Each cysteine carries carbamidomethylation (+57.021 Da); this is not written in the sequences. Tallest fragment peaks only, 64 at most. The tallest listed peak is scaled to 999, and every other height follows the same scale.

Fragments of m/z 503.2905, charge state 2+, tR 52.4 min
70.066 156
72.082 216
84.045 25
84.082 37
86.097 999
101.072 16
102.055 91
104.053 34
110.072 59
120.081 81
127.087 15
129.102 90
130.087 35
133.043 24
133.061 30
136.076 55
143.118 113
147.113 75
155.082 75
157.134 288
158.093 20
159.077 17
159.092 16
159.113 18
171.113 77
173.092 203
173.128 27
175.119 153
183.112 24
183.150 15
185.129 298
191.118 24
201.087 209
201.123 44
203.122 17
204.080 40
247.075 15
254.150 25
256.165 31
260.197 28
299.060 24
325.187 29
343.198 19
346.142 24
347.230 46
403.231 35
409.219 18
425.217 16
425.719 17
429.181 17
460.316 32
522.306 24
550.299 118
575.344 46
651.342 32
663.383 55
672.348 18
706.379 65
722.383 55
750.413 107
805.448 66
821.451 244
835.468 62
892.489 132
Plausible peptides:
1. IAASIFVER [99%]
Elemental formula: C46H76N12O13
Theoretical neutral mass: 1004.5655 Da
Share of listed intensity explained: 60%
Cleavages seen: 7 of 8
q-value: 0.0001
From protein: GTPase Era (era, Q1D5X6)
Species: Myxococcus xanthus
Measured neutral mass: 1004.566 Da
Order not shown by the fragments: V7-E8
Matched peaks:
- y1, 175.119
- y3, 403.231
- y4, 550.299
- y5, 663.383
- y6, 750.413
- y7, 821.451
- y8, 892.489
- b2, 185.129
- b3, 256.165
- b4, 343.198
- y1-NH3, 158.093
- b4-H2O, 325.187
- a2, 157.134
- internal AS, 159.077
- internal SI-CO, 173.128
- internal SI-H2O, 183.112
- internal SI, 201.123
- imm(V), 72.082
- imm(E-H2O), 84.045
- imm(L/I), 86.097
- imm(E), 102.055
- imm(F), 120.081
Further peaks fit a co-eluting peptide: AEVMDISLK/2 at m/z 503.27, with y1 147.113, b2 201.087, y2 260.197, y3 347.230, y4 460.316, y5 575.344, y6 706.379, y7 805.448

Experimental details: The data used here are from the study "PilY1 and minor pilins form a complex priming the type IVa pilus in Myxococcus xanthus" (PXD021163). The sample analysed here came from Myxococcus xanthus DK 1622. Sample conditions: strain: DK1622 derivative. Cleaved with trypsin. Instrument | Q Exactive.